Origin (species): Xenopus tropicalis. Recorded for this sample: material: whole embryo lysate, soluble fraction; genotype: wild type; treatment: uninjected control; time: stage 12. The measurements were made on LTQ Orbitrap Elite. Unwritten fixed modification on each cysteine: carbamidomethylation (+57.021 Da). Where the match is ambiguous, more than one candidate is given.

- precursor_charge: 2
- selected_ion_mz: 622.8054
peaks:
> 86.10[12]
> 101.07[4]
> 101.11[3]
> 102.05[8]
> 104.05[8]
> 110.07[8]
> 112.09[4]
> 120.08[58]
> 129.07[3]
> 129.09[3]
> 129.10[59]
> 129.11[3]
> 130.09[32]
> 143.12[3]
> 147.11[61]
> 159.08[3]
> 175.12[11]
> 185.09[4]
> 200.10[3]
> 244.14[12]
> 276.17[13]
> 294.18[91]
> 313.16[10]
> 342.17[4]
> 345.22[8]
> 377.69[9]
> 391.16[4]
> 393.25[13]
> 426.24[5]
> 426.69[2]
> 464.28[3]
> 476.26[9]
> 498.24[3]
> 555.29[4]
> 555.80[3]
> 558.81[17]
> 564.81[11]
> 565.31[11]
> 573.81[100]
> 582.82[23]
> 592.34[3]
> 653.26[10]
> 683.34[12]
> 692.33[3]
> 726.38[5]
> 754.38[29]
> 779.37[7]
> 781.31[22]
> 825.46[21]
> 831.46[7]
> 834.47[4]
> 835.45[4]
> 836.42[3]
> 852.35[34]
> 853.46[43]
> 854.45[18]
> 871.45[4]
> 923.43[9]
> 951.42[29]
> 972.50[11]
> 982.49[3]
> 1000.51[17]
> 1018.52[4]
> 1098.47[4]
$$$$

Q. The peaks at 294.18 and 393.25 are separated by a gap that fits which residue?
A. Measured gap 99.07 versus residue mass 99.07: a match to valine (V).

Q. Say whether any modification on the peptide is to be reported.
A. Yes. To report: phosphorylation on S3.

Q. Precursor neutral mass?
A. Taking the proton mass 1.00728 off the m/z and then multiplying by 2 gives 1243.596 Da.

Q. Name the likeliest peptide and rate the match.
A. RSS(+79.97)LEQAVFK, probability 0.90; RS(+79.97)SLEQAVFK, probability 0.05

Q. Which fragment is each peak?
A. 573.81 precursor-98^2 | 294.18 y2 | 147.11 y1 | 129.10 y1-18 | 120.08 Imm-F | 852.35 b7 | 130.09 y1-17 | 754.38 b7-98 | 951.42 b8 | 781.31 b6 | 1000.51 b9-98 | 276.17 y2-18 | 393.25 y3 | 86.10 Imm-L/I | 683.34 b6-98 | 244.14 b2 | 313.16 b3-98 | 653.26 b5 | 377.69 b7-98^2 | 923.43 a8 | 102.05 Imm-E | 426.24 b4-98 | 555.29 b5-98 | 342.17 b6-98^2 | 101.07 Imm-Q | 391.16 b6^2 | 834.47 y7 | 112.09 Imm-R-17 | 592.34 y5 | 129.11 a1 | 464.28 y4 | 200.10 internal-QA | 101.11 Imm-K | 426.69 b7^2

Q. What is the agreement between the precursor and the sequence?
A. The error is 0.0 ppm, given a calculated m/z of 622.8054.

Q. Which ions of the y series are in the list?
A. y1, y2, y3, y4, y5 and y7.

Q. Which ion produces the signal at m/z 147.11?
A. Identity of m/z 147.11: y1 - the last residue (K), charge 1+.

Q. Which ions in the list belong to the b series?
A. b2, b5, b6, b7 and b8.